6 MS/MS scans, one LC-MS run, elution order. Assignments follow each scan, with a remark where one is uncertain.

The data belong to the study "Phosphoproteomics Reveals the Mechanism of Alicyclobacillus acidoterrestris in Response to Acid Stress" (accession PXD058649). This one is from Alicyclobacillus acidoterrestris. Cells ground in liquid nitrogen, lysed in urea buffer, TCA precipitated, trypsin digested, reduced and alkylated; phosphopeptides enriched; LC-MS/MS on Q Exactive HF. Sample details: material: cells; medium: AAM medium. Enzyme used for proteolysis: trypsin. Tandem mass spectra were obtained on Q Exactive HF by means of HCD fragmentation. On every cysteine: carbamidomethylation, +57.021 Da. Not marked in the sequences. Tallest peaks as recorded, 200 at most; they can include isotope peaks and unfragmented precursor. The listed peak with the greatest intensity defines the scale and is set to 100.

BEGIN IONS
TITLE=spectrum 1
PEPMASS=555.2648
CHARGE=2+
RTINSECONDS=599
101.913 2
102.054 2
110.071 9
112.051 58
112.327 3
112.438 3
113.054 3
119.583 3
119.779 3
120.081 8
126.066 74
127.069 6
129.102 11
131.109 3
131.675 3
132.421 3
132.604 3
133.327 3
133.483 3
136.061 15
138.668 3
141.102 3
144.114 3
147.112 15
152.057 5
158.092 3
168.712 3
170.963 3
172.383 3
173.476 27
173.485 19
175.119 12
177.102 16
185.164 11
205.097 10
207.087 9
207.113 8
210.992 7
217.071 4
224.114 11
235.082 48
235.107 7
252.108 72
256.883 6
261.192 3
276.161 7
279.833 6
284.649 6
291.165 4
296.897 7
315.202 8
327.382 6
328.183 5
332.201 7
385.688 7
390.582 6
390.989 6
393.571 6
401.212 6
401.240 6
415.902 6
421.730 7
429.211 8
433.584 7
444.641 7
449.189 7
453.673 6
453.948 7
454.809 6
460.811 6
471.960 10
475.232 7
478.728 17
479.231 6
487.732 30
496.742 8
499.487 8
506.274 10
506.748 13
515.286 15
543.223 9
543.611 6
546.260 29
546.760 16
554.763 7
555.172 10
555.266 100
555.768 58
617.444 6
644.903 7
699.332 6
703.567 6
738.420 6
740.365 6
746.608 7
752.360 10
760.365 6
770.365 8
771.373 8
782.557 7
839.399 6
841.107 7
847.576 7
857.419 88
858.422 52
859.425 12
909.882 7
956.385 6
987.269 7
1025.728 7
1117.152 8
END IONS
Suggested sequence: NHPGEVCPAK isolated at M+1 (98%)
Interpreted peaks: 147.112: y1; 315.202: y3; 475.232: y4; 760.365: y7; 857.419: y8; 429.211: y8++; 252.108: b2; 129.102: y1-H2O; 839.399: y8-H2O; 235.082: b2-NH3; 224.114: a2; 554.763: p++; 543.223: int. PGEVC; 102.054: imm E; 110.071: imm H; 555.266: p++ 13C; 555.768: p++ 13C2; 858.422: y8 13C; 859.425: y8 13C2

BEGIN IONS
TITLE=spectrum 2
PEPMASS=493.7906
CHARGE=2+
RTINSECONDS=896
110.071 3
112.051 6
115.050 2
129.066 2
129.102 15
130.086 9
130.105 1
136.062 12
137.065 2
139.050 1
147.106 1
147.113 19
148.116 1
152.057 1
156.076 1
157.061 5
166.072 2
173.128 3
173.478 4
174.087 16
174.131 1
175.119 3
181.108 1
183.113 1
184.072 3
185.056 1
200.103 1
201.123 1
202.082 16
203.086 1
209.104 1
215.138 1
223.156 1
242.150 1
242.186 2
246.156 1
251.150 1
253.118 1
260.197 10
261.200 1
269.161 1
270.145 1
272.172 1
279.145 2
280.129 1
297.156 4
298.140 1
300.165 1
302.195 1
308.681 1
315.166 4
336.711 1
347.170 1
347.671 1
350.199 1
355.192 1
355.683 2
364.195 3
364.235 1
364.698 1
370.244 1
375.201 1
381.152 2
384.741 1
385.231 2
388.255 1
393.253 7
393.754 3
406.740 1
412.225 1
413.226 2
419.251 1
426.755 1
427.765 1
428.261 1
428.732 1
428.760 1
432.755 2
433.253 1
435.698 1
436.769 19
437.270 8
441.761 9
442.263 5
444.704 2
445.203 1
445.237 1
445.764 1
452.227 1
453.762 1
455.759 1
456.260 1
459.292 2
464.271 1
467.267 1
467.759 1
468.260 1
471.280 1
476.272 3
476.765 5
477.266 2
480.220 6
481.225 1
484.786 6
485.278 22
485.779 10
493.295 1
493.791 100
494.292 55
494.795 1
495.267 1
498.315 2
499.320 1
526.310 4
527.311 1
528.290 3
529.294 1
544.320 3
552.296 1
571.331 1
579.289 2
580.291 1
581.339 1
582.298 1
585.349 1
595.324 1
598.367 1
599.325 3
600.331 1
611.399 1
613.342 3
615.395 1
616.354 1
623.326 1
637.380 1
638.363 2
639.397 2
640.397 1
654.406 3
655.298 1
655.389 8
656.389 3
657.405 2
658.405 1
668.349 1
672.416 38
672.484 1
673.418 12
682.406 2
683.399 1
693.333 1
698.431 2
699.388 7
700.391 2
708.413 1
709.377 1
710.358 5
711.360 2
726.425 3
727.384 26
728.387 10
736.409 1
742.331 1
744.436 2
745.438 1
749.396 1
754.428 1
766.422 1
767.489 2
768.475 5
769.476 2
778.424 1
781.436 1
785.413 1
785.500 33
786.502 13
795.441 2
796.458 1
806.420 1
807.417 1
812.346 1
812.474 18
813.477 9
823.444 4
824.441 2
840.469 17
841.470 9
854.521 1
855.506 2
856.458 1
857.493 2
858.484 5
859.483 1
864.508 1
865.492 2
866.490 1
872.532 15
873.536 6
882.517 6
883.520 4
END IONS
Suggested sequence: NSLGRAQLK (99%)
Interpreted peaks: 147.113: y1; 260.197: y2; 388.255: y3; 459.292: y4; 615.395: y5; 672.416: y6; 336.711: y6++; 785.500: y7; 393.253: y7++; 872.532: y8; 436.769: y8++; 202.082: b2; 315.166: b3; 528.290: b5; 599.325: b6; 300.165: b6++; 727.384: b7; 364.195: b7++; 840.469: b8; 129.102: y1-H2O; 130.086: y1-NH3; 242.186: y2-H2O; 370.244: y3-H2O; 598.367: y5-NH3; 655.389: y6-NH3; 768.475: y7-NH3; 384.741: y7-NH3++; 854.521: y8-H2O; 855.506: y8-NH3; 427.765: y8-H2O++; 184.072: b2-H2O; 185.056: b2-NH3; 297.156: b3-H2O; 298.140: b3-NH3; 582.298: b6-NH3; 709.377: b7-H2O; 710.358: b7-NH3; 355.192: b7-H2O++; 355.683: b7-NH3++; 823.444: b8-NH3; 412.225: b8-NH3++; 174.087: a2; 571.331: a6; 699.388: a7; 812.474: a8; 484.786: p-H2O++; 485.278: p-NH3++; 493.791: p++; 173.128: int. SL-CO; 183.113: int. SL-H2O; 200.103: int. AQ; 201.123: int. SL; 242.150: int. QL; 413.226: int. GRAQ; 130.105: y1-H2O 13C; 148.116: y1 13C; 174.131: int. SL-CO 13C; 203.086: b2 13C; 261.200: y2 13C; 364.698: b7++ 13C; 393.754: y7++ 13C; 437.270: y8++ 13C; 485.779: p-NH3++ 13C; 494.292: p++ 13C; 494.795: p++ 13C2; 529.294: b5 13C; 600.331: b6 13C; 656.389: y6-NH3 13C; 673.418: y6 13C; 700.391: a7 13C; 711.360: b7-NH3 13C; 728.387: b7 13C; 769.476: y7-NH3 13C; 786.502: y7 13C; 813.477: a8 13C; 824.441: b8-NH3 13C; 841.470: b8 13C; 873.536: y8 13C

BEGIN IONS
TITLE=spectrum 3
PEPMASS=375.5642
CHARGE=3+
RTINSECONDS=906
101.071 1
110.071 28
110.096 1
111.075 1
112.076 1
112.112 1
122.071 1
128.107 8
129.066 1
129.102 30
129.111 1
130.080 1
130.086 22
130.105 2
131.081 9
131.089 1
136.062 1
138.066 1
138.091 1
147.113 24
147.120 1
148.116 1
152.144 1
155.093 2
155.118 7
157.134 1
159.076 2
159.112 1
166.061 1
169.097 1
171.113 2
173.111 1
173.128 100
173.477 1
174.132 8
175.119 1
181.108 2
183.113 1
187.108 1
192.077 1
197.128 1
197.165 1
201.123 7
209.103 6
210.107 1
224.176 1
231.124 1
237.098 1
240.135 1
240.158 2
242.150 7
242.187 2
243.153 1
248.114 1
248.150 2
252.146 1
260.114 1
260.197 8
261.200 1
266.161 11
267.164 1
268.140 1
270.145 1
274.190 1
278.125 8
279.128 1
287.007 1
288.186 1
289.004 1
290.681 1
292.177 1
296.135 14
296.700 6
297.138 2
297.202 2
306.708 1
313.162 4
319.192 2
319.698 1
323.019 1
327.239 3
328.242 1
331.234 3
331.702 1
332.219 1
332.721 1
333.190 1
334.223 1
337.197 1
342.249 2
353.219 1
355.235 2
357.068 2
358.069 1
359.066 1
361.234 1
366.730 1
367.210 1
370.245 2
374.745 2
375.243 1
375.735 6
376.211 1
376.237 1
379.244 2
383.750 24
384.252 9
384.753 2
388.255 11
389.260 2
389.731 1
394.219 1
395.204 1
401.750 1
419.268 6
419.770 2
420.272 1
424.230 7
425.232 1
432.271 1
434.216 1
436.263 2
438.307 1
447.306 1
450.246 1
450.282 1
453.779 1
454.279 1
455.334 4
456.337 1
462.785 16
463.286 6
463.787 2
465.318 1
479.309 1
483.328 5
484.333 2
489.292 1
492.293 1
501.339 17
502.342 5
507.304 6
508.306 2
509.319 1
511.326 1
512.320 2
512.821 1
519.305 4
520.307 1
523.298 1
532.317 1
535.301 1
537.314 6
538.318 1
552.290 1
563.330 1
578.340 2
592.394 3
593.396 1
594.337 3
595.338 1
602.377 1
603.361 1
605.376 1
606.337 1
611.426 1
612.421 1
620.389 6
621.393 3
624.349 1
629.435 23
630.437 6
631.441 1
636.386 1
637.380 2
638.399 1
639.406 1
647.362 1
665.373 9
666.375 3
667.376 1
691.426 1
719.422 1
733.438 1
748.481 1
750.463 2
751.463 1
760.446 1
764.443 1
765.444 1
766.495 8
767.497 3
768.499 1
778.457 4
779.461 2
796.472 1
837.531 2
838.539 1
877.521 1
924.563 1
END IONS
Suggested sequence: TVSAHKIGALK (99%)
Interpreted peaks: 147.113: y1; 260.197: y2; 331.234: y3; 388.255: y4; 501.339: y5; 629.435: y6; 766.495: y7; 383.750: y7++; 837.531: y8; 419.268: y8++; 924.563: y9; 462.785: y9++; 512.320: y10++; 201.123: b2; 624.349: b6; 129.102: y1-H2O; 130.086: y1-NH3; 242.187: y2-H2O; 370.245: y4-H2O; 306.708: y6-NH3++; 453.779: y9-H2O++; 183.113: b2-H2O; 270.145: b3-H2O; 606.337: b6-H2O; 719.422: b7-H2O; 173.128: a2; 101.071: int. GA-CO; 129.066: int. GA; 131.081: int. SA-CO; 159.076: int. SA; 159.112: int. VS-CO; 169.097: int. VS-H2O; 171.113: int. IG; 181.108: int. AH-CO; 187.108: int. VS; 209.103: int. AH; 242.150: int. IGA; 266.161: int. HK; 278.125: int. SAH-H2O; 296.135: int. SAH; 337.197: int. AHK; 355.235: int. IGAL; 379.244: int. HKI; 395.204: int. VSAH; 424.230: int. SAHK; 436.263: int. HKIG; 450.282: int. AHKI; 110.071: imm H; 111.075: imm H 13C; 131.089: y1-NH3 13C; 148.116: y1 13C; 174.132: a2 13C; 210.107: int. AH 13C; 243.153: int. IGA 13C; 261.200: y2 13C; 267.164: int. HK 13C; 279.128: int. SAH-H2O 13C; 297.138: int. SAH 13C; 384.252: y7++ 13C; 384.753: y7++ 13C2; 389.260: y4 13C; 419.770: y8++ 13C; 420.272: y8++ 13C2; 425.232: int. SAHK 13C; 454.279: y9-H2O++ 13C; 463.286: y9++ 13C; 463.787: y9++ 13C2; 502.342: y5 13C; 512.821: y10++ 13C; 630.437: y6 13C; 631.441: y6 13C2; 767.497: y7 13C; 768.499: y7 13C2; 838.539: y8 13C

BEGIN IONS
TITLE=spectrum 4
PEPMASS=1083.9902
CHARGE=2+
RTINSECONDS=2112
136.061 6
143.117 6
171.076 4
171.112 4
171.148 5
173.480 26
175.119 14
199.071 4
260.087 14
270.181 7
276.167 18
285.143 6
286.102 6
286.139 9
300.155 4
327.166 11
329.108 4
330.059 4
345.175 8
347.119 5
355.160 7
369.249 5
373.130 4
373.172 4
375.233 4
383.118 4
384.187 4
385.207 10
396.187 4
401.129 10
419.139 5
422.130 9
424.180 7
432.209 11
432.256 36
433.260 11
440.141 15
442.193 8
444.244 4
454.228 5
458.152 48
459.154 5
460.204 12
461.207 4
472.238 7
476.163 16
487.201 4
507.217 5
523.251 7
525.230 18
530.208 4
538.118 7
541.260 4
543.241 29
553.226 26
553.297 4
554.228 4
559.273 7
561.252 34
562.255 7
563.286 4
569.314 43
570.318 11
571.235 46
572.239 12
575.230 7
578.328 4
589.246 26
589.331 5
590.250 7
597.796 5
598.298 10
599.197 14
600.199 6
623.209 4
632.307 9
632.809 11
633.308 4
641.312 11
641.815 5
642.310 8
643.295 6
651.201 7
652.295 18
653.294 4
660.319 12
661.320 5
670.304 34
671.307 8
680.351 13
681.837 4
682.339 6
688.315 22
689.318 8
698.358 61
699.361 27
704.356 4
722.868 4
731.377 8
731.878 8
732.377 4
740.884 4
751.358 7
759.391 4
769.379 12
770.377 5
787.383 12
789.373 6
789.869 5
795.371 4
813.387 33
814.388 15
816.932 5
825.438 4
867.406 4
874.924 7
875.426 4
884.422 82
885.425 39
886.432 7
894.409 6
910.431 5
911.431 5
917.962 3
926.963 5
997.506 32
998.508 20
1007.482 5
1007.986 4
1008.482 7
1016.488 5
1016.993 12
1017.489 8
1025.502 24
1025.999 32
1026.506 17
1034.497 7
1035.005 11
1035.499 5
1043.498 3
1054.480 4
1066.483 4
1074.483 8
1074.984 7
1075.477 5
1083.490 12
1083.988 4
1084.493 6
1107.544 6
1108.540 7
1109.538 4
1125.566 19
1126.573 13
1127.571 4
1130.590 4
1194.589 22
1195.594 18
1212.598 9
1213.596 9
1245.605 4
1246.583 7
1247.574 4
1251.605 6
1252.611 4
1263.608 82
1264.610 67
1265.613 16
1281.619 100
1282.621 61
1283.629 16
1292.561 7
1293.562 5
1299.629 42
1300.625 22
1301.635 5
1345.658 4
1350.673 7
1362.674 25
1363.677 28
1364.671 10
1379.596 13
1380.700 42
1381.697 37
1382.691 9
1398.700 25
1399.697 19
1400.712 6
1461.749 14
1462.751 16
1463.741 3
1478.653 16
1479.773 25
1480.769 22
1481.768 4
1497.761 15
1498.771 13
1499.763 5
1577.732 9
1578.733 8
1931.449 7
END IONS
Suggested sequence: ESSDGIVVSS(+79.97)QIADEHGVTR isolated at M+1 (98%)
Interpreted peaks: 175.119: y1; 276.167: y2; 375.233: y3; 432.256: y4; 569.314: y5; 698.358: y6; 813.387: y7; 884.422: y8; 997.506: y9; 1125.566: y10; 563.286: y10++; 1292.561: y11; 1379.596: y12; 1478.653: y13; 1577.732: y14; 789.373: y14++; 419.139: b4; 476.163: b5; 589.246: b6; 688.315: b7; 787.383: b8; 680.351: y6-H2O; 795.371: y7-H2O; 1107.544: y10-H2O; 1108.540: y10-NH3; 1194.589: y11-H3PO4; 597.796: y11-H3PO4++; 1281.619: y12-H3PO4; 641.312: y12-H3PO4++; 825.438: y16-H3PO4++; 199.071: b2-H2O; 286.102: b3-H2O; 401.129: b4-H2O; 458.152: b5-H2O; 571.235: b6-H2O; 670.304: b7-H2O; 769.379: b8-H2O; 561.252: a6; 660.319: a7; 759.391: a8; 1034.497: p-H3PO4++; 1074.483: p-H2O++; 1083.490: p++; 143.117: int. GI-CO; 171.112: int. GI; 260.087: int. SDG; 270.181: int. GIV; 286.139: int. DGI; 300.155: int. IAD; 347.119: int. SSDG; 369.249: int. GIVV; 373.172: int. SDGI; 385.207: int. DGIV; 433.260: y4 13C; 459.154: b5-H2O 13C; 562.255: a6 13C; 570.318: y5 13C; 572.239: b6-H2O 13C; 590.250: b6 13C; 598.298: y11-H3PO4++ 13C; 641.815: y12-H3PO4++ 13C; 661.320: a7 13C; 671.307: b7-H2O 13C; 689.318: b7 13C; 699.361: y6 13C; 770.377: b8-H2O 13C; 789.869: y14++ 13C; 814.388: y7 13C; 885.425: y8 13C; 886.432: y8 13C2; 998.508: y9 13C; 1035.005: p-H3PO4++ 13C; 1035.499: p-H3PO4++ 13C2; 1074.984: p-H2O++ 13C; 1075.477: p-H2O++ 13C2; 1083.988: p++ 13C; 1084.493: p++ 13C2; 1109.538: y10-NH3 13C; 1126.573: y10 13C; 1127.571: y10 13C2; 1195.594: y11-H3PO4 13C; 1282.621: y12-H3PO4 13C; 1283.629: y12-H3PO4 13C2; 1293.562: y11 13C; 1578.733: y14 13C

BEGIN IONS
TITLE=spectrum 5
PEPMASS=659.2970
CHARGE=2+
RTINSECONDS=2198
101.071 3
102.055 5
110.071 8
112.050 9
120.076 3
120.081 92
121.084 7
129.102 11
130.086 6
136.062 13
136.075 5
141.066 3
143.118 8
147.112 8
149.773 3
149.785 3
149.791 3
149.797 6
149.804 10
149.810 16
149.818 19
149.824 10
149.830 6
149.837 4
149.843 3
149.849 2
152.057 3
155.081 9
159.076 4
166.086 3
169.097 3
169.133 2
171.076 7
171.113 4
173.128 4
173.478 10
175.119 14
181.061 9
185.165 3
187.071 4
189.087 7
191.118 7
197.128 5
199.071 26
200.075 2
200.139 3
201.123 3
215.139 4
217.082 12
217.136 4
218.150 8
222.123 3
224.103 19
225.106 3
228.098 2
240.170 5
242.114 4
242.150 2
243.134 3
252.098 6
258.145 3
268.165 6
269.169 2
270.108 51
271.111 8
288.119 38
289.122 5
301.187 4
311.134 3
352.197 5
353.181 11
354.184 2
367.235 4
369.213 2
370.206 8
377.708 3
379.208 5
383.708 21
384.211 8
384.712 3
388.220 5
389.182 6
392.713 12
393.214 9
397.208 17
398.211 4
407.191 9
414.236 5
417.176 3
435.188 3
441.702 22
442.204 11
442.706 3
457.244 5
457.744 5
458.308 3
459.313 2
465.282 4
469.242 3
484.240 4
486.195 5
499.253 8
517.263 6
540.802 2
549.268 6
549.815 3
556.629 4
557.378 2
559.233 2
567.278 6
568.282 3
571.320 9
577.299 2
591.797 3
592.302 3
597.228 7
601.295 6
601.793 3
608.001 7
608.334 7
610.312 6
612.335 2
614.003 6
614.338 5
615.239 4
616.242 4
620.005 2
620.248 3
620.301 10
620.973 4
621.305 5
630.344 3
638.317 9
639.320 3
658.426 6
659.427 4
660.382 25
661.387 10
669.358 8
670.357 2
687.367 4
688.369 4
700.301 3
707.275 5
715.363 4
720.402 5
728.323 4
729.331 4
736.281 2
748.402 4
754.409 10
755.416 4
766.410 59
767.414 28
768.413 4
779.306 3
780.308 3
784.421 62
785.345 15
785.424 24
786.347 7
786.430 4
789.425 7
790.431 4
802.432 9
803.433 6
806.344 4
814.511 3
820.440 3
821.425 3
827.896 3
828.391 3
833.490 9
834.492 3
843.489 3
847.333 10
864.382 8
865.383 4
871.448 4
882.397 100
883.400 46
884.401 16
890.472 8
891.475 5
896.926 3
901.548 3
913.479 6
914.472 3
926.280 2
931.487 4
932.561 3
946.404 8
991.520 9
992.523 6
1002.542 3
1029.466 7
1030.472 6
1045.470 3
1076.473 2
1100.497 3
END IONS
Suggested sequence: ESAFPGIEST(+79.97)AK isolated at M+1 (55%); else ESAFPGIES(+79.97)TAK isolated at M+1 (40%)
The peaks do not settle the modification site.
Interpreted peaks, taking the likeliest candidate: 147.112: y1; 218.150: y2; 486.195: y4; 615.239: y5; 728.323: y6; 785.345: y7; 882.397: y8; 441.702: y8++; 1029.466: y9; 1100.497: y10; 217.082: b2; 288.119: b3; 435.188: b4; 129.102: y1-H2O; 130.086: y1-NH3; 200.139: y2-H2O; 201.123: y2-NH3; 301.187: y3-H3PO4; 388.220: y4-H3PO4; 517.263: y5-H3PO4; 597.228: y5-H2O; 630.344: y6-H3PO4; 687.367: y7-H3PO4; 784.421: y8-H3PO4; 864.382: y8-H2O; 392.713: y8-H3PO4++; 931.487: y9-H3PO4; 199.071: b2-H2O; 270.108: b3-H2O; 417.176: b4-H2O; 102.055: a1; 189.087: a2; 407.191: a4; 141.066: int. SA-H2O; 143.118: int. GI-CO; 155.081: int. PG; 159.076: int. SA; 171.113: int. GI; 215.139: int. IE-CO; 243.134: int. IE; 268.165: int. PGI; 397.208: int. PGIE; 484.240: int. PGIES; 120.081: imm F; 121.084: imm F 13C; 200.075: b2-H2O 13C; 269.169: int. PGI 13C; 271.111: b3-H2O 13C; 289.122: b3 13C; 393.214: y8-H3PO4++ 13C; 398.211: int. PGIE 13C; 442.204: y8++ 13C; 442.706: y8++ 13C2; 616.242: y5 13C; 688.369: y7-H3PO4 13C; 729.331: y6 13C; 785.424: y8-H3PO4 13C; 786.347: y7 13C; 786.430: y8-H3PO4 13C2; 865.383: y8-H2O 13C; 883.400: y8 13C; 884.401: y8 13C2; 1030.472: y9 13C

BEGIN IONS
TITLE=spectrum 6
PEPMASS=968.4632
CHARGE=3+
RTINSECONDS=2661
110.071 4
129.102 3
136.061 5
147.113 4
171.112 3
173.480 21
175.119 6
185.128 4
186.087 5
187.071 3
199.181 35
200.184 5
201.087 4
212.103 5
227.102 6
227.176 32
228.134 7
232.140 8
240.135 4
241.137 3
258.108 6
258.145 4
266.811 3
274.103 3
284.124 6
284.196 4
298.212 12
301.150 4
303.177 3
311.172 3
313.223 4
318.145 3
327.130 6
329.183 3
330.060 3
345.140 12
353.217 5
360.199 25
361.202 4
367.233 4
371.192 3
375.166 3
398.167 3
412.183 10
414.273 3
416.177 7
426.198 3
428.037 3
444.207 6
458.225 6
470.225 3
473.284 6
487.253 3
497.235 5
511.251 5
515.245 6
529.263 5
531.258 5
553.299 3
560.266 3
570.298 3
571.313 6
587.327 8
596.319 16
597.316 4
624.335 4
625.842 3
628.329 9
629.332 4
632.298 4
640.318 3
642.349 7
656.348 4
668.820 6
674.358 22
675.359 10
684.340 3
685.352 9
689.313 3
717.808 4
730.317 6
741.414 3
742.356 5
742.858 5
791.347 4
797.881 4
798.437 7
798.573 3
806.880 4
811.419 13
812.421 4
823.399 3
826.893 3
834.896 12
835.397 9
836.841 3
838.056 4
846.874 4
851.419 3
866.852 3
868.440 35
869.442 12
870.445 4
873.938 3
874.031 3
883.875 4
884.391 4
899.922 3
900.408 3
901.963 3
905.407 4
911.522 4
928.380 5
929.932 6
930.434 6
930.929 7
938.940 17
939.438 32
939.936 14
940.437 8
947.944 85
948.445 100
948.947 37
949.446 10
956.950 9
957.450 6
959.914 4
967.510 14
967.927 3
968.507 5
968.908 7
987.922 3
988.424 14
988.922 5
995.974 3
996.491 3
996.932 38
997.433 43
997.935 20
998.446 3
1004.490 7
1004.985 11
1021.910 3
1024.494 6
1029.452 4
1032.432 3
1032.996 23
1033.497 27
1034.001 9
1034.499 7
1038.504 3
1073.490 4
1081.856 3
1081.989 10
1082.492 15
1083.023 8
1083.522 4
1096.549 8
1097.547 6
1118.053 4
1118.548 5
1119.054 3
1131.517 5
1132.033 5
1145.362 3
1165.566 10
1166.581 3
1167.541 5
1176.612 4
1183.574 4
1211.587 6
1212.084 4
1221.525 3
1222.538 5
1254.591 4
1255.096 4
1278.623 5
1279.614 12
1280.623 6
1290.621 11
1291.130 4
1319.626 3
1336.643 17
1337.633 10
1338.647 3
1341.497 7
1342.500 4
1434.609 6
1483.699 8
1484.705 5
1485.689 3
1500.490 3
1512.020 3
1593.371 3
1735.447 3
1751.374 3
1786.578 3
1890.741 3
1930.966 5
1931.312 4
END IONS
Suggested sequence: LLASGEAVGLPEGQFGNS(+79.97)EVGHSNIGAGR (99%)
Interpreted peaks: 175.119: y1; 232.140: y2; 303.177: y3; 360.199: y4; 473.284: y5; 587.327: y6; 674.358: y7; 811.419: y8; 868.440: y9; 1096.549: y11; 1434.609: y14; 717.808: y14++; 791.347: y15++; 883.875: y17++; 996.932: y19++; 1081.989: y21++; 1131.517: y22++; 227.176: b2; 298.212: b3; 571.313: b6; 642.349: b7; 741.414: b8; 798.437: b9; 911.522: b10; 570.298: y6-NH3; 656.348: y7-H2O; 851.419: y9-NH3; 1165.566: y12-H3PO4; 1279.614: y13-H3PO4; 640.318: y13-H3PO4++; 668.820: y14-H3PO4++; 1483.699: y15-H3PO4; 742.356: y15-H3PO4++; 834.896: y17-H3PO4++; 947.944: y19-H3PO4++; 987.922: y19-H2O++; 988.424: y19-NH3++; 1004.490: y20-H3PO4++; 1032.996: y21-H3PO4++; 1118.053: y23-H3PO4++; 1222.538: y24-H2O++; 1254.591: y26-H3PO4++; 367.233: b4-H2O; 553.299: b6-H2O; 624.335: b7-H2O; 1176.612: b13-H2O; 199.181: a2; 171.112: int. AV; 185.128: int. LA; 186.087: int. GQ; 187.071: int. GE; 201.087: int. EA; 227.102: int. PE; 228.134: int. NI; 258.108: int. GEA; 274.103: int. SGE; 284.124: int. PEG; 329.183: int. LASG; 345.140: int. ASGE; 412.183: int. PEGQ; 110.071: imm H; 200.184: a2 13C; 361.202: y4 13C; 675.359: y7 13C; 742.858: y15-H3PO4++ 13C; 812.421: y8 13C; 835.397: y17-H3PO4++ 13C; 869.442: y9 13C; 870.445: y9 13C2; 948.445: y19-H3PO4++ 13C; 948.947: y19-H3PO4++ 13C2; 949.446: y19-H3PO4++ 13C3; 988.922: y19-NH3++ 13C; 997.433: y19++ 13C; 997.935: y19++ 13C2; 1004.985: y20-H3PO4++ 13C; 1033.497: y21-H3PO4++ 13C; 1034.001: y21-H3PO4++ 13C2; 1034.499: y21-H3PO4++ 13C3; 1082.492: y21++ 13C; 1097.547: y11 13C; 1118.548: y23-H3PO4++ 13C; 1119.054: y23-H3PO4++ 13C2; 1255.096: y26-H3PO4++ 13C; 1280.623: y13-H3PO4 13C; 1484.705: y15-H3PO4 13C